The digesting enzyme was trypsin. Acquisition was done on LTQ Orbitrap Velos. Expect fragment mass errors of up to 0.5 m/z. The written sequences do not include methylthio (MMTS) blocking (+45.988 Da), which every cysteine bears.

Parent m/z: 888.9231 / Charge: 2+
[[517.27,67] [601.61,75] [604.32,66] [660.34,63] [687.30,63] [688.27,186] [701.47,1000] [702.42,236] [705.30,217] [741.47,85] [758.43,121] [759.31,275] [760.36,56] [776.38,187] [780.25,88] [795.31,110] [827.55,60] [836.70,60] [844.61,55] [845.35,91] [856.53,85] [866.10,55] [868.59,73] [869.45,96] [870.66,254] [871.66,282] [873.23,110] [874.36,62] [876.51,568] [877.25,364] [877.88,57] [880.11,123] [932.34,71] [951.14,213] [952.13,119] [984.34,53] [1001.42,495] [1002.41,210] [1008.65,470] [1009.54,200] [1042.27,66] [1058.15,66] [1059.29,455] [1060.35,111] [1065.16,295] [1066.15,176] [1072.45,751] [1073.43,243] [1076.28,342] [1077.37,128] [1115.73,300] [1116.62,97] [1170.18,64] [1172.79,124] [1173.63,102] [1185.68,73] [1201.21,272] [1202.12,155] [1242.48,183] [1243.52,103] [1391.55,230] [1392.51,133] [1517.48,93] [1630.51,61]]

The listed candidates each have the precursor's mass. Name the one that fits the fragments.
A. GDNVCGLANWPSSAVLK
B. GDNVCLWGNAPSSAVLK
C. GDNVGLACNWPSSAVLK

Option A: GDNVCGLANWPSSAVLK.

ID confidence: high
Fragment assignments:
517.27,y5
604.32,y6
688.27,b7-NH3
701.47,y7
702.42,y7 isotope
705.30,b7
759.31,b8-NH3
760.36,b8-NH3 isotope
776.38,b8
869.45,y8-H2O
873.23,b9-NH3
874.36,b9-NH3 isotope
880.11,precursor-H2O++
984.34,y9-NH3
1001.42,y9
1002.41,y9 isotope
1058.15,b10-H2O
1059.29,b10-NH3
1060.35,b10-NH3 isotope
1072.45,y10
1073.43,y10 isotope
1076.28,b10
1077.37,b10 isotope
1185.68,y11
1242.48,y12
1243.52,y12 isotope
1391.55,y13
1392.51,y13 isotope
1517.48,b15
1630.51,b16